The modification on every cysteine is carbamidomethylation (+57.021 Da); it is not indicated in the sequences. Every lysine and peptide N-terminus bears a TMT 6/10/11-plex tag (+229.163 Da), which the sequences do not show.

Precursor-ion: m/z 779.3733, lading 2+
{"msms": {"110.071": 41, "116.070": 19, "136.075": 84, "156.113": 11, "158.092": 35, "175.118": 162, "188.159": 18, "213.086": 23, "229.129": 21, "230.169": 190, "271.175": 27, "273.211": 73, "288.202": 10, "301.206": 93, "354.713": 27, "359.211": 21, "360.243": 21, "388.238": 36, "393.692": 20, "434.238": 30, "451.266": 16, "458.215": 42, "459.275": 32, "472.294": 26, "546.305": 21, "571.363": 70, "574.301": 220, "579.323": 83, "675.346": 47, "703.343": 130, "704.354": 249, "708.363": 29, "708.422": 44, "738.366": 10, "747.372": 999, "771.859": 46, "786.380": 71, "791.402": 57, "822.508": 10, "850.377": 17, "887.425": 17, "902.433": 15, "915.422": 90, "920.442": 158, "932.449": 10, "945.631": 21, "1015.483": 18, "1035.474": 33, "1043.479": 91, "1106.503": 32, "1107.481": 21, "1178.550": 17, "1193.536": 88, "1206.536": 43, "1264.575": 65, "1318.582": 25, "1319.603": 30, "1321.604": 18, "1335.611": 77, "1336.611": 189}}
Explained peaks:
m/z 175.118: y1 +R
m/z 288.202: y2 +L
m/z 451.266: y3 +Y
m/z 579.323: y4 +Q
m/z 708.363: y5 +E
m/z 301.206: b1 +A
m/z 388.238: b2 +S
m/z 459.275: b3 +A
m/z 574.301: b4 +D
m/z 703.343: b5 +E
m/z 850.377: b6 +M[Oxidation]
m/z 1107.481: b8 +EQ
m/z 158.092: y1-NH3
m/z 271.175: y2-NH3
m/z 434.238: y3-NH3
m/z 791.402: y6-CH4SO
m/z 920.442: y7-CH4SO
m/z 1035.474: y8-CH4SO
m/z 1106.503: y9-CH4SO
m/z 1193.536: y10-CH4SO
m/z 786.380: b6-CH4SO
m/z 915.422: b7-CH4SO
m/z 1043.479: b8-CH4SO
m/z 1206.536: b9-CH4SO
m/z 273.211: a1
m/z 360.243: a2
m/z 546.305: a4
m/z 675.346: a5
m/z 747.372: p-CH4SO²⁺
m/z 136.075: imm. Y
m/z 230.169: intact tag
Proposed peptides:
1. ASADEM[Oxidation]EQYLR | 99%
Molecular formula: C62[13C]4H105N16[15N]O24S; Monoisotopic mass: 1556.7344 Da; Backbone bonds with an ion: 10 of 10; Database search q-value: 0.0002; Precursor neutral mass: 1556.732 Da; Residues whose order the peaks leave open: none

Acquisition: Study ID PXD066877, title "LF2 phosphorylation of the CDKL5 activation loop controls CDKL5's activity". Biological source: Chlamydomonas reinhardtii. The digestion used trypsin. MS2 fragmentation method: HCD.